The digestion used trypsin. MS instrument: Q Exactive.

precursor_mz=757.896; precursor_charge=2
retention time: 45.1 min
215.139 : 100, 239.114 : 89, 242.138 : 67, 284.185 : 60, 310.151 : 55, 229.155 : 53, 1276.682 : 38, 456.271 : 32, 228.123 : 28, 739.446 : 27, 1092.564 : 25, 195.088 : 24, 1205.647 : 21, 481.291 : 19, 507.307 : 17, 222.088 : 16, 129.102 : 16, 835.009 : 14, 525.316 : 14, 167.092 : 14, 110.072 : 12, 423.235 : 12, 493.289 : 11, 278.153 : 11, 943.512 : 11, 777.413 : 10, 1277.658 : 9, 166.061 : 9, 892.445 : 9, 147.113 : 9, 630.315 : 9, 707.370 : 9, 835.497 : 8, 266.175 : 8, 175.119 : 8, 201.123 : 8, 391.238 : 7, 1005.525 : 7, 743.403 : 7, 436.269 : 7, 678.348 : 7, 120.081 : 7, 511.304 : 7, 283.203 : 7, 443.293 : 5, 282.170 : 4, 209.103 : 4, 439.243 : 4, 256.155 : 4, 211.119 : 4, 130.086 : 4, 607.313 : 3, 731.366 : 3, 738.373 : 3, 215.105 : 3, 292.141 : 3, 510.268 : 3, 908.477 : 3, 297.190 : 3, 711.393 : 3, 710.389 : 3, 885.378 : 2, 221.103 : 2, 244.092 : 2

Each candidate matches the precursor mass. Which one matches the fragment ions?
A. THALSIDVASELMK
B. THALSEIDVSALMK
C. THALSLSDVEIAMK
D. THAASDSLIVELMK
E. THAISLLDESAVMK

Chosen: A (THALSIDVASELMK). b and y ions with a match: 18 for A, 12 for B, 13 for C, 8 for D and 12 for E.

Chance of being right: 99%
Fragment annotation:
- 110.072: imm. H
- 129.102: y1-H2O
- 130.086: y1-NH3
- 147.113: y1
- 211.119: a2
- 221.103: b2-H2O
- 239.114: b2
- 278.153: y2
- 292.141: b3-H2O
- 310.151: b3
- 391.238: y3
- 423.235: b4
- 510.268: b5
- 607.313: y5
- 678.348: y6
- 707.370: y13^2+
- 738.373: b7
- 777.413: y7
- 892.445: y8
- 908.477: b9
- 1005.525: y9
- 1092.564: y10
- 1205.647: y11
- 1276.682: y12